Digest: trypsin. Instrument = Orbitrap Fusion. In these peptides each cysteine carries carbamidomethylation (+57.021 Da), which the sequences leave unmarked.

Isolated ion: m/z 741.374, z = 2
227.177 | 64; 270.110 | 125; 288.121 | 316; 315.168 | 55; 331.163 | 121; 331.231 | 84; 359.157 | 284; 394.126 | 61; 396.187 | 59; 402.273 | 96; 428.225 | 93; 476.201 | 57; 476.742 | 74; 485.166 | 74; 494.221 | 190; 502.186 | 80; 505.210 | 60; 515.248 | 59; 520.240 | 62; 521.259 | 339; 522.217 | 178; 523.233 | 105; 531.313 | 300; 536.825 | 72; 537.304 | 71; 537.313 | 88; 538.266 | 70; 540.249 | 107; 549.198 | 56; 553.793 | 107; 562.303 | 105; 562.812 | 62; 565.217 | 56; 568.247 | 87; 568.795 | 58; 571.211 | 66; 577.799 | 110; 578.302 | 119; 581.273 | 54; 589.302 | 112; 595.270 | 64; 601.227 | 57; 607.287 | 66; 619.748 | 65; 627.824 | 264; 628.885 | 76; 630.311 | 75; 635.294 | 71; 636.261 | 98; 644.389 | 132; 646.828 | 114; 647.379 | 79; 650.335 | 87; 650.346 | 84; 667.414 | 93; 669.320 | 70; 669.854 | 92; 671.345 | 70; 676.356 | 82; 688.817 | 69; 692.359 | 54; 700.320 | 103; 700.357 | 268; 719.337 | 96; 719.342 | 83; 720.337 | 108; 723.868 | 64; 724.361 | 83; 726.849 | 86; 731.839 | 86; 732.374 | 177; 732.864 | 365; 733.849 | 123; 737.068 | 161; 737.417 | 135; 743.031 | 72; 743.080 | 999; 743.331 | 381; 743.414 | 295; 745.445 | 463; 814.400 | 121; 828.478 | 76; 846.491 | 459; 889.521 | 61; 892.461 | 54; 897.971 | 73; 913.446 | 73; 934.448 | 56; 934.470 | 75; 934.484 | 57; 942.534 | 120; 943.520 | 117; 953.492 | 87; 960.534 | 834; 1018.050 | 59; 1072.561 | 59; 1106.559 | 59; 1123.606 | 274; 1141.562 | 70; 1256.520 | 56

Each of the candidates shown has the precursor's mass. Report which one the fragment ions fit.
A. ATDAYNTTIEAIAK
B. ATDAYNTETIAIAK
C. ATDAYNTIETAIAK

A, sequence ATDAYNTTIEAIAK. Matched b and y ions per candidate: 13 for A, 11 for B and 11 for C.

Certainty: high
Fragment ions: 331.231 y3+, 402.273 y4+, 531.313 y5+, 644.389 y6+, 745.445 y7+, 846.491 y8+, 960.534 y9+, 1123.606 y10+, 562.303 y10++, 288.121 b3+, 359.157 b4+, 522.217 b5+, 636.261 b6+, 828.478 y8-H2O+, 942.534 y9-H2O+, 943.520 y9-NH3+, 1106.559 y10-NH3+, 553.793 y10-NH3++, 589.302 y11-NH3++, 646.828 y12-NH3++, 270.110 b3-H2O+, 331.163 a4+, 494.221 a5+, 732.374 parent-H2O++, 732.864 parent-NH3++